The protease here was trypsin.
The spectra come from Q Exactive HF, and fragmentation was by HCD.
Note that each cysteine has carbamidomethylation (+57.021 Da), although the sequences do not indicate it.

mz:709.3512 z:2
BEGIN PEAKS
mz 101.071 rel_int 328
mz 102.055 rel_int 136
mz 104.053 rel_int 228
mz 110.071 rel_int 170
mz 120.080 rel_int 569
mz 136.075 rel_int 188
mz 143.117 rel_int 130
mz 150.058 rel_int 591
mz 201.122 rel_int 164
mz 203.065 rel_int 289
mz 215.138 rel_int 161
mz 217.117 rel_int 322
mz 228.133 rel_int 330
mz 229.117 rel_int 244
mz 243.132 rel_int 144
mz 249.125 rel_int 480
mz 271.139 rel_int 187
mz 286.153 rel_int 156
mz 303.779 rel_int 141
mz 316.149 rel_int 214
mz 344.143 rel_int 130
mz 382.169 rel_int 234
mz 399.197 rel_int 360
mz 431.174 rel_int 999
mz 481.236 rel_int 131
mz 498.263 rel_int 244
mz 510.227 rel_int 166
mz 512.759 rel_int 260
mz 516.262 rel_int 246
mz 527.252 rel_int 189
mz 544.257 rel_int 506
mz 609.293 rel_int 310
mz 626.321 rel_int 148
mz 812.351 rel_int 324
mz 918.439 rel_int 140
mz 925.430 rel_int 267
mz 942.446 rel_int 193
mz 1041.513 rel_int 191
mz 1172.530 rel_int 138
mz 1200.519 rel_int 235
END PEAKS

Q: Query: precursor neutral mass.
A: 1416.688 Da, the result of (m/z minus 1.00728) times 2.

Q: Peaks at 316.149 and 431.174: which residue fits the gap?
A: The two peaks differ by 115.025; this matches aspartate (D), residue mass 115.027.

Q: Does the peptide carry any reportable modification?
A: Modifications to report: none.

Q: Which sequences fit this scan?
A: SDLDIVQGNVQVM - firm, 99%

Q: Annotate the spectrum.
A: 101.07 (immonium Q), 104.05 (immonium M), 150.06 (y1), 203.07 (b2), 249.13 (y2), 271.14 (internal-GNV), 316.15 (b3), 344.14 (internal-DLD), 399.20 (internal-VQGN), 431.17 (b4), 516.26 (a5), 544.26 (b5), 942.45 (b9), 1041.51 (b10)

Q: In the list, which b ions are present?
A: b2, b3, b4, b5, b9 and b10.

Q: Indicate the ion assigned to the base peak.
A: The peak at m/z 431.174 belongs to b4, i.e. the first 4 residues (SDLD), charge 1+.